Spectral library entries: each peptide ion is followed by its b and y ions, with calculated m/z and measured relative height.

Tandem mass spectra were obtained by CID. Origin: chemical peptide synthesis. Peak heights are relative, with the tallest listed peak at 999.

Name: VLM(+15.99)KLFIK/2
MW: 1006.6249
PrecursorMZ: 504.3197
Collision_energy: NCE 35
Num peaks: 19
147.113 30 y1
213.160 212 b2
260.197 121 y2
260.678 61 y4 2+
301.191 30 b5 2+
360.195 91 b3
374.725 182 b6 2+
398.243 726 y6 2+
407.265 182 y3
431.267 91 b7 2+
454.786 999 y7 2+
488.290 61 b4
520.349 212 y4
601.374 91 b5
648.444 303 y5
748.443 151 b6
795.480 726 y6
861.527 333 b7
908.564 61 y7

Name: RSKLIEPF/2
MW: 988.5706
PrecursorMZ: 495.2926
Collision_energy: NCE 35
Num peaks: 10
166.086 70 y1
263.139 709 y2
364.227 20 b6 2+
372.235 20 b3
392.182 20 y3
412.753 180 b7 2+
485.319 30 b4
598.404 220 b5
727.446 999 b6
824.499 10 b7

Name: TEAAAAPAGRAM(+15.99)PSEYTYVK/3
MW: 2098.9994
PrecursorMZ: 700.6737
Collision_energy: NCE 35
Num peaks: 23
231.098 60 b2
302.135 60 b3
373.172 60 b4
444.209 60 b5
445.219 10 y7 2+
515.246 140 b6
557.769 20 b12 2+
606.296 30 b13 2+
612.299 20 b7
673.356 40 y5
680.832 30 y11 2+
683.336 140 b8
709.343 20 y12 2+
744.861 20 y13 2+
793.388 999 y14 2+
795.865 10 b16 2+
828.906 430 y15 2+
864.425 370 y16 2+
899.943 250 y17 2+
927.920 10 b18 2+
935.462 569 y18 2+
977.454 10 b19 2+
986.483 30 y8

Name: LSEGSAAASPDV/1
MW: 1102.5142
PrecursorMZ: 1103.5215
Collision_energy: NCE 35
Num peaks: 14
330.166 46 y3
417.198 61 y4
488.235 31 y5
545.257 15 b6
559.272 108 y6
616.294 215 b7
630.309 92 y7
687.331 384 b8
717.341 46 y8
774.363 999 y9
871.416 31 b10
903.405 77 y10
986.443 230 b11
990.437 31 y11

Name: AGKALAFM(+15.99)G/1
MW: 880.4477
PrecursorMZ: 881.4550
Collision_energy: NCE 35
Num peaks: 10
328.198 40 b4
370.143 70 y3
441.282 310 b5
512.319 529 b6
554.264 110 y5
625.301 110 y6
659.388 999 b7
753.396 120 y7
806.423 739 b8
810.418 20 y8

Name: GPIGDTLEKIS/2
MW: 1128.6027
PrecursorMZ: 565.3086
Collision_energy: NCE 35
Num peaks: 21
219.134 70 y2
268.166 70 b3
325.187 18 b4
347.229 140 y3
431.729 53 y8 2+
440.214 140 b5
456.245 175 b9 2+
476.271 105 y4
488.271 35 y9 2+
512.787 999 b10 2+
536.798 579 y10 2+
541.262 88 b6
589.356 53 y5
654.346 70 b7
690.403 123 y6
783.388 245 b8
805.430 53 y7
862.452 263 y8
911.483 456 b9
975.536 35 y9
1024.567 70 b10

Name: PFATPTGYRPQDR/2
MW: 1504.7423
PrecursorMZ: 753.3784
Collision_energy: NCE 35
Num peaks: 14
245.128 87 b2
316.166 87 b3
417.213 87 b4
496.749 43 y8 2+
514.266 43 b5
515.257 261 y4
545.275 130 y9 2+
595.799 130 y10 2+
631.318 174 y11 2+
671.358 43 y5
704.852 87 y12 2+
991.500 261 b9
992.491 130 y8
1331.638 999 b12

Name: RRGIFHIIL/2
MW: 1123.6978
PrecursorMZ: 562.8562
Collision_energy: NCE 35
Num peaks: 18
245.186 150 y2
313.210 30 b2
315.695 10 b5 2+
358.270 30 y3
370.231 100 b3
384.225 420 b6 2+
406.755 20 y7 2+
440.767 999 b7 2+
483.315 280 b4
484.806 40 y8 2+
495.329 40 y4
497.309 909 b8 2+
630.383 30 b5
767.442 50 b6
812.503 30 y7
880.526 140 b7
968.604 10 y8
993.610 70 b8

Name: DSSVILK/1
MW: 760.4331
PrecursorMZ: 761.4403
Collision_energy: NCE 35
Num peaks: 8
260.197 190 y2
290.098 230 b3
373.281 330 y3
389.167 350 b4
472.349 629 y4
502.251 999 b5
615.335 559 b6
646.413 20 y6

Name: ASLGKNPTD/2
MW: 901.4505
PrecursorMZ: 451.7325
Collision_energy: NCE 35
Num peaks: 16
134.045 11 y1
159.076 79 b2
235.092 23 y2
272.160 45 b3
329.182 45 b4
332.145 91 y3
372.698 999 y7 2+
385.214 726 b8 2+
416.214 136 y8 2+
446.188 34 y4
457.277 23 b5
571.320 91 b6
574.283 79 y5
631.305 681 y6
744.389 272 y7
769.420 68 b8